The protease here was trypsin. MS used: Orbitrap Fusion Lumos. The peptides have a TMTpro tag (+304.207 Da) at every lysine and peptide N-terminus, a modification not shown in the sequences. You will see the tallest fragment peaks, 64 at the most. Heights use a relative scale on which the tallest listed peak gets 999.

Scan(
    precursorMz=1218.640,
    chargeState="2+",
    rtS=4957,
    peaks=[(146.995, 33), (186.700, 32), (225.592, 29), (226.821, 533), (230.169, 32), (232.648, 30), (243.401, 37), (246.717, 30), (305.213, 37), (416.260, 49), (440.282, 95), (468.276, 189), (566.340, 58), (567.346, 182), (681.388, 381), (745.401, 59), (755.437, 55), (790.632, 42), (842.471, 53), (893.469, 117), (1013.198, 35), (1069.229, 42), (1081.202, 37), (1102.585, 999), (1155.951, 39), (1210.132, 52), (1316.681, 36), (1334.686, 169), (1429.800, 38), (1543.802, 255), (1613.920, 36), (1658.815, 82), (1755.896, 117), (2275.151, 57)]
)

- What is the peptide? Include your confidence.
  1) YVNPN[Deamidated]NIVDPYSPLELAGR - 99%

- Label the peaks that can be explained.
  416.260 (y4), 755.437 (y7), 842.471 (y8), 1102.585 (y10), 1316.681 (y12), 1543.802 (y14), 1658.815 (y15), 1755.896 (y16), 468.276 (b1), 567.346 (b2), 681.388 (b3), 893.469 (b5), 1334.686 (b9), 440.282 (a1), 1210.132 (precursor-NH3++), 305.213 (tag ion)

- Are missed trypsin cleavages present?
  Missed cleavages: none.

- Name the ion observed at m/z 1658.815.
  The ion at m/z 1658.815 is y15, corresponding to the last 15 residues (NNIVDPYSPLELAGR), charge 1+.